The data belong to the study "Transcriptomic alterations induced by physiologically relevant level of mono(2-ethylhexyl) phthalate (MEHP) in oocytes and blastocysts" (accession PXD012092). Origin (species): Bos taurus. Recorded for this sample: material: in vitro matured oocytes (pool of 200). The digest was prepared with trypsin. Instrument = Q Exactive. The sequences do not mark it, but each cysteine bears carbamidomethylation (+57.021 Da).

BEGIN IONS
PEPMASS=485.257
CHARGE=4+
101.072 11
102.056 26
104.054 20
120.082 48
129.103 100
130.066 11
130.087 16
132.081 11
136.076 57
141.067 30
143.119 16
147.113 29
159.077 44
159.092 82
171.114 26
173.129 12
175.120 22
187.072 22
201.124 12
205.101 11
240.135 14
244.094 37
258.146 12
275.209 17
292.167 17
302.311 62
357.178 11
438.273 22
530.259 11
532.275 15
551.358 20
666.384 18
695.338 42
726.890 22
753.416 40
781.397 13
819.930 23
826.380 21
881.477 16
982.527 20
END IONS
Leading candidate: LGEWNEKVTQSDLYKK (high)
PTMs: none | Chemical formula: C87H136N22O28 | Source protein: TPD52 like 2 (TPD52L2, A0A3Q1MQD7) | Position in protein: 113-128 | Protein's organism: Bos taurus | Order not fixed by the main ion series: L1-G2, N5-V8
Assignments: 101.072 = immonium Q | 102.056 = immonium E | 129.103 = y1-H2O | 130.087 = y1-NH3 | 136.076 = immonium Y | 143.119 = a2 | 147.113 = y1 | 159.092 = immonium W | 171.114 = b2 | 275.209 = y2 | 438.273 = y3 | 551.358 = y4 | 666.384 = y5 | 726.890 = y12++ | 753.416 = y6 | 819.930 = y13++ | 881.477 = y7 | 982.527 = y8